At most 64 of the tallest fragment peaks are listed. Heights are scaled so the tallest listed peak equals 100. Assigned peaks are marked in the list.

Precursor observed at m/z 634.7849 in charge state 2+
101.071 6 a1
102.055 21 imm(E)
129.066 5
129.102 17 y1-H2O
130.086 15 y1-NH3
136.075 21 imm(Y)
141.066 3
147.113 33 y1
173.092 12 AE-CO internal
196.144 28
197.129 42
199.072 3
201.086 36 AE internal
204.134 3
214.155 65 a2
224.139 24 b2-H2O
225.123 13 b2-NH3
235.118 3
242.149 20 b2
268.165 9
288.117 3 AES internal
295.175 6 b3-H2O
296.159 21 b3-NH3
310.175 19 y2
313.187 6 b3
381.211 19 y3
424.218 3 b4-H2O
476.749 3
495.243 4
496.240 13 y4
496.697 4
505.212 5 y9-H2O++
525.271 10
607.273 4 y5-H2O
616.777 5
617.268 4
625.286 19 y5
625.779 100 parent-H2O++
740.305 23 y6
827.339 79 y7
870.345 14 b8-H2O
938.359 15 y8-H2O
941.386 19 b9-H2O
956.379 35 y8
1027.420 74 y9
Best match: QLAESDEDAYK, 99%
Molecular formula: C53H81N13O23
Calculated mass: 1267.5568 Da
Bond coverage: 9 of 10
Protein match: Large ribosomal subunit protein uL18 (NEZAVI_LOCUS10697, A0A9P0HGZ5)
Location: 210-220
Species: Nezara viridula
Neutral mass: 1267.555 Da
Order not fixed by the main ion series: Q1-L2

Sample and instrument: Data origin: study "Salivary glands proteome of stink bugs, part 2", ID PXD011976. Sample species: Nezara viridula. Sample details: material: salivary glands; sex and stage: mature female; extract: soluble protein extract, trypsin digest. The proteins underwent trypsin digestion. MS/MS acquired on Q Exactive Plus.